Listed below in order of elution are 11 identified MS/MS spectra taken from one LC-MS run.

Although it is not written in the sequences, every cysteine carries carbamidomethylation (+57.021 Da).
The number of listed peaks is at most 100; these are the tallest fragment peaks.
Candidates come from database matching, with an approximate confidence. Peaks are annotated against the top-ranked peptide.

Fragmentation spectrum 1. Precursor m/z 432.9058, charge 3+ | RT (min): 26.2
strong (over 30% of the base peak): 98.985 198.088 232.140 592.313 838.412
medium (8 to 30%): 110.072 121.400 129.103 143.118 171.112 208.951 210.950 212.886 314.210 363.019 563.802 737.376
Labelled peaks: 143.118: a2 | 171.112: b2 | 232.140: y2 | 563.802: y11++ | 592.313: y12++ | 737.376: y7-NH3 | 838.412: y8-NH3
Likeliest peptide: IGSAITGPRPDRG [very likely]
Intensity explained: 53%
Bond coverage: 3 of 12

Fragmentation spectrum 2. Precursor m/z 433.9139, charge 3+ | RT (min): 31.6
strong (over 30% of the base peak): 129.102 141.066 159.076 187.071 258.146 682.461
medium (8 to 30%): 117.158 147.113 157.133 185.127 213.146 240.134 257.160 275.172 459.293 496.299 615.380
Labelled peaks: 129.102: y1-H2O | 147.113: y1 | 159.076: a2 | 187.071: b2 | 257.160: y2-H2O | 258.146: y2-NH3 | 275.172: y2 | 459.293: y4 | 615.380: y6
Likeliest peptide: ADQEKLGVAIQK [very likely]
Intensity explained: 59%
Bond coverage: 5 of 11

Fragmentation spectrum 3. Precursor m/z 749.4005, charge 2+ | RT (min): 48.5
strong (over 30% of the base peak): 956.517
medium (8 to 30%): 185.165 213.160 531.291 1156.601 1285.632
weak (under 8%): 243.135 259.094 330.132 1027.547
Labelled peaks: 185.165: a2 | 213.160: b2 | 243.135: int(IE) | 259.094: int(EE) | 330.132: int(EEA) | 531.291: y5 | 956.517: y10 | 1027.547: y11 | 1156.601: y12 | 1285.632: y13
Likeliest peptide: VIEEAPSAGIPASTR [very likely]
Intensity explained: 100%
Bond coverage: 5 of 14

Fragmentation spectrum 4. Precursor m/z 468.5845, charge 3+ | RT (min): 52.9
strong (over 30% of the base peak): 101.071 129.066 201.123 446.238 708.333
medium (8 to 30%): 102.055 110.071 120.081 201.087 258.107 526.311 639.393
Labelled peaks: 101.071: a2 | 102.055: imm(E) | 110.071: imm(H) | 129.066: b2 | 201.087: int(AE) | 258.107: b3 | 526.311: y4 | 639.393: y5
Likeliest peptide: GAEAVAEHLTHLR [very likely]
Intensity explained: 62%
Bond coverage: 4 of 12

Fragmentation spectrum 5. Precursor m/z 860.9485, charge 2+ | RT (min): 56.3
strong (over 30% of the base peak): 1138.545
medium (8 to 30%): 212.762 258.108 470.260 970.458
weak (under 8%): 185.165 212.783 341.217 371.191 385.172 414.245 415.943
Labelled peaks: 185.165: a2 | 258.108: int(QE) | 341.217: b3 | 371.191: int(QEI) | 414.245: y4 | 470.260: b4 | 970.458: y10 | 1138.545: y12
Likeliest peptide: LVQEIPAPTGDADAPAR [very likely]
Intensity explained: 88%
Bond coverage: 5 of 16

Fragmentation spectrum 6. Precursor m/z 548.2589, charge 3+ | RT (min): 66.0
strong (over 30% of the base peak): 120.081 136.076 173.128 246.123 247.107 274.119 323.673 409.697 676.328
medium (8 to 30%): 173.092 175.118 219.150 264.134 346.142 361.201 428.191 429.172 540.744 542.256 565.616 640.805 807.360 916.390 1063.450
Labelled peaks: 120.081: imm(F) | 136.076: imm(Y) | 173.092: int(AT) | 175.118: y1 | 264.134: a2 | 274.119: b2-H2O | 323.673: y4++ | 346.142: b3-NH3 | 361.201: y2 | 409.697: y6++ | 540.744: y8++ | 542.256: prec-H2O+++ | 640.805: y10++ | 676.328: y11++ | 807.360: b7-H2O | 916.390: y7-NH3 | 1063.450: y8-NH3
Likeliest peptide: QYATVFDGDERWR [near certain]
Intensity explained: 63%
Bond coverage: 7 of 12

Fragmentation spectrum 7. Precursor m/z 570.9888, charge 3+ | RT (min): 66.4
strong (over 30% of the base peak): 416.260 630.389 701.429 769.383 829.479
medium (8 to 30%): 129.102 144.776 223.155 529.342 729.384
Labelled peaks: 416.260: y4 | 529.342: y5 | 630.389: y6 | 701.429: y7 | 769.383: b7 | 829.479: y9
Likeliest peptide: ERIPASDLGAATIAVAR [very likely]
Intensity explained: 75%
Bond coverage: 6 of 16

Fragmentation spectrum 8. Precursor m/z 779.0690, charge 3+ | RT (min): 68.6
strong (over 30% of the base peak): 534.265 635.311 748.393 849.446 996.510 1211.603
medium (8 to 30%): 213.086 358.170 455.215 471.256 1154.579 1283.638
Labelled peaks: 213.086: int(PD) | 358.170: b3 | 455.215: int(PDEL) | 471.256: b4 | 534.265: y5 | 635.311: y6 | 748.393: y7 | 849.446: y8 | 996.510: y9 | 1154.579: y11 | 1211.603: y12
Likeliest peptide: DNKLKPDELAGGTFTLTNTGSR [very likely]
Intensity explained: 98%
Bond coverage: 9 of 21

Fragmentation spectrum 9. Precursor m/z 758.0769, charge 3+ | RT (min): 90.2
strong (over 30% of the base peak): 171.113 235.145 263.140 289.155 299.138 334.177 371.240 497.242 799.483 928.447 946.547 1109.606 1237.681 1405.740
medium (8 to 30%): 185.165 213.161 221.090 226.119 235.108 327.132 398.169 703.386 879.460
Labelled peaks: 171.113: b2 | 185.165: int(VI-CO) | 213.161: int(VI) | 226.119: int(PAG) | 235.108: int(AY) | 235.145: int(YV-CO) | 263.140: int(YV) | 334.177: b3 | 371.240: y3 | 398.169: int(AYY) | 497.242: b4 | 703.386: y14++ | 799.483: y8 | 946.547: y9 | 1109.606: y10 | 1237.681: y12 | 1405.740: y14
Likeliest peptide: VAYYVIASPAGAYFSGGVKPVR [very likely]
Intensity explained: 80%
Bond coverage: 9 of 21

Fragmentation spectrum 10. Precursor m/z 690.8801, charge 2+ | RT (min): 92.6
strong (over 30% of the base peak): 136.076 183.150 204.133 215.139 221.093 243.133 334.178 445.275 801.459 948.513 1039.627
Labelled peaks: 136.076: imm(Y) | 221.093: b2 | 334.178: b3 | 445.275: y4 | 801.459: y7 | 948.513: y8
Likeliest peptide: YGLVFDQIAQVK [very likely]
Intensity explained: 60%
Bond coverage: 5 of 11

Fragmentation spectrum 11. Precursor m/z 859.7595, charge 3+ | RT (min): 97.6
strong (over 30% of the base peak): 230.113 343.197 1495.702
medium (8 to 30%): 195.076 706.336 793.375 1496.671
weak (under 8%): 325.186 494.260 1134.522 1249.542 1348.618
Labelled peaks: 230.113: b2 | 325.186: b3-H2O | 343.197: b3 | 494.260: y4 | 706.336: y6 | 793.375: y7 | 1134.522: y10 | 1249.542: y11 | 1348.618: y12 | 1495.702: y13
Likeliest peptide: TQLVSGATGPAVFVDFGHSPDAFEK [very likely]
Intensity explained: 90%
Bond coverage: 9 of 24

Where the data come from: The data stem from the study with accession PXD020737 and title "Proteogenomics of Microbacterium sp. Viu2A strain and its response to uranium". Sample source (organism): Microbacterium sp. Shotgun proteomics of the bacterium Microbacterium sp. Viu2A exposed to 10 µM uranyl nitrate versus an unexposed control. Cells were sampled 30 min, 4 h and 24 h after exposure, and proteins were identified against a database derived from the strain's complete genome. Experimental condition: strain: Viu2A. Proteolysis was carried out with trypsin. The spectra were recorded on Q Exactive HF.